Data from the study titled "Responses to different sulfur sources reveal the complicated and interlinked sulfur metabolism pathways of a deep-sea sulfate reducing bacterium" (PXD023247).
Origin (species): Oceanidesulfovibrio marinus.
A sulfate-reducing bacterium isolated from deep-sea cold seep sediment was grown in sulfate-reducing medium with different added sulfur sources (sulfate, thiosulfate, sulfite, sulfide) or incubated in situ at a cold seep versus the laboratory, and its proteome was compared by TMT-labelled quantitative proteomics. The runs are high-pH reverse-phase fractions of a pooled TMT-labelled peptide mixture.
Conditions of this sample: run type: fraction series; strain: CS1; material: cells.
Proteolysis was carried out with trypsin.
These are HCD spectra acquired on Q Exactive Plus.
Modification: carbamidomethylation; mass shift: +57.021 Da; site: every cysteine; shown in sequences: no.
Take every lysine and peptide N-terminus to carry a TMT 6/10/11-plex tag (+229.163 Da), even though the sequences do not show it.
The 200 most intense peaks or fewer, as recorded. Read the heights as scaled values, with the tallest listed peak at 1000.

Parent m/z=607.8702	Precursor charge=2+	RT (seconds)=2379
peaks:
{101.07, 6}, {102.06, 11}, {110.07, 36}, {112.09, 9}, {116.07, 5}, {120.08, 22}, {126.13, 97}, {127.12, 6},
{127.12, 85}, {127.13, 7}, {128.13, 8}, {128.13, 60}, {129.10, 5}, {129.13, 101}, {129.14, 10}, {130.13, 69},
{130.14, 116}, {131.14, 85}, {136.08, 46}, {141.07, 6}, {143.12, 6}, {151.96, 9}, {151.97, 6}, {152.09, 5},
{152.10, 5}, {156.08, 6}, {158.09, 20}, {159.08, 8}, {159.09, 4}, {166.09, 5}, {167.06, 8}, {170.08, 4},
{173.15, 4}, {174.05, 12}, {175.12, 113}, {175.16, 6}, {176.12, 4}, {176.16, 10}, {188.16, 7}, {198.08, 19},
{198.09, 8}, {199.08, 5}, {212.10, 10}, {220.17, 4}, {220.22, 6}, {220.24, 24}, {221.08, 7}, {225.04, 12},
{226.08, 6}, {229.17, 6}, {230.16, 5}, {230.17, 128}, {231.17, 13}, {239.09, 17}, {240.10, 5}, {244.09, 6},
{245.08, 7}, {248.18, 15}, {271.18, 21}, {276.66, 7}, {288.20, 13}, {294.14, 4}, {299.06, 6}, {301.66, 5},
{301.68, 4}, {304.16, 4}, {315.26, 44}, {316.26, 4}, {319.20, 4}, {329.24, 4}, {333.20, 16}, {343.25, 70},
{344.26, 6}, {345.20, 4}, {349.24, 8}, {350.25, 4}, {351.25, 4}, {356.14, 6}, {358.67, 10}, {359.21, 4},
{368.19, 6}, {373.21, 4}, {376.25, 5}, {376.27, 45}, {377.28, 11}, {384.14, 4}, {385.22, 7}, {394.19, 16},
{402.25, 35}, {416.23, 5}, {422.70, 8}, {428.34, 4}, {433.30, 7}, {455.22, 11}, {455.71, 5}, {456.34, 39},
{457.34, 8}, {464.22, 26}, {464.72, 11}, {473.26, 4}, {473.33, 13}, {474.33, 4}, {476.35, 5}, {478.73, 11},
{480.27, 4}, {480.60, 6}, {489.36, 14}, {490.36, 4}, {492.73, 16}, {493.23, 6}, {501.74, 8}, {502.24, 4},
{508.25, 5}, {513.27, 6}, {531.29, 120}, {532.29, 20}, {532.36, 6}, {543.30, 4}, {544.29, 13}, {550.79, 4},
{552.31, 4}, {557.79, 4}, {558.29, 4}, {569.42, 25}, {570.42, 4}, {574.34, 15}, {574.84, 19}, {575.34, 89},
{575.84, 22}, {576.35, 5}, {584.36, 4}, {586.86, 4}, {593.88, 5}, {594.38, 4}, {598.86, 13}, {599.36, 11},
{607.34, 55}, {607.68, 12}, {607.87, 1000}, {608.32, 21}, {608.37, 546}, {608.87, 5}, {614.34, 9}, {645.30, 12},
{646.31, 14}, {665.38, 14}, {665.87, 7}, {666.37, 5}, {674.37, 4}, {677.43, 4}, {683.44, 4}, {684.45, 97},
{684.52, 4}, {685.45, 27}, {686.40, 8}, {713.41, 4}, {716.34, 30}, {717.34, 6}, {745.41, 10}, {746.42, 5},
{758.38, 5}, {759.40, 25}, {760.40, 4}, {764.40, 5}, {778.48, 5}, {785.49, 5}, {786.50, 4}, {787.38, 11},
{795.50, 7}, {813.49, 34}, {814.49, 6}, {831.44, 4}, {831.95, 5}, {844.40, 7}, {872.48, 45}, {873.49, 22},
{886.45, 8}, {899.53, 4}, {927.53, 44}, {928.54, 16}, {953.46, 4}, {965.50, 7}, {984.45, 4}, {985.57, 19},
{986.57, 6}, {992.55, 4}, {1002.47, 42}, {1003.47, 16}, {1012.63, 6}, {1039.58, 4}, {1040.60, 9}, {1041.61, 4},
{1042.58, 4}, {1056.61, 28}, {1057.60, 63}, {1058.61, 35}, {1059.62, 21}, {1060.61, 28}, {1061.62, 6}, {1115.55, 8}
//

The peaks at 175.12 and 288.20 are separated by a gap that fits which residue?
With a residue mass of 113.08, leucine or isoleucine (L/I) matches the gap of 113.08.

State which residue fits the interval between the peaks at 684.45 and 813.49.
The match is glutamate (E): gap 129.04, residue mass 129.04.

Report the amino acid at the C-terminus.
Arginine, written R.

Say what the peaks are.
y1 +R 175.12; y2 +L 288.20; y3 +N 402.25; y4 +E 531.29; y5 +D 646.31; y6 +L 759.40; y7 +L 872.48; b1 +I 343.25; b2 +L 456.34; b3 +L 569.42; b4 +D 684.45; b5 +E 813.49; b6 +N 927.53; y1-NH3 158.09; y2-NH3 271.18; y3-NH3 385.22; a1 315.26; a2 428.34; a6 899.53; precursor-H2O^2 598.86; precursor-NH3^2 599.36; precursor^2 607.87; imm(E) 102.06; imm(R-NH3) 112.09; intact tag 230.17; reporter ion 126.13; reporter ion 127.12; reporter ion 127.12; reporter ion 127.13; reporter ion 128.13; reporter ion 128.13; reporter ion 129.13; reporter ion 129.14; reporter ion 130.13; reporter ion 130.14; reporter ion 131.14; y1 M+1 176.12; intact tag M+1 231.17; a1 M+1 316.26; b1 M+1 344.26; b2 M+1 457.34; y4 M+1 532.29; b3 M+1 570.42; precursor^2 M+1 608.37; precursor^2 M+2 608.87; b4 M+1 685.45; y6 M+1 760.40; b5 M+1 814.49; y7 M+1 873.49; b6 M+1 928.54

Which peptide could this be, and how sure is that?
ILLDENLR
Certainty: 0.99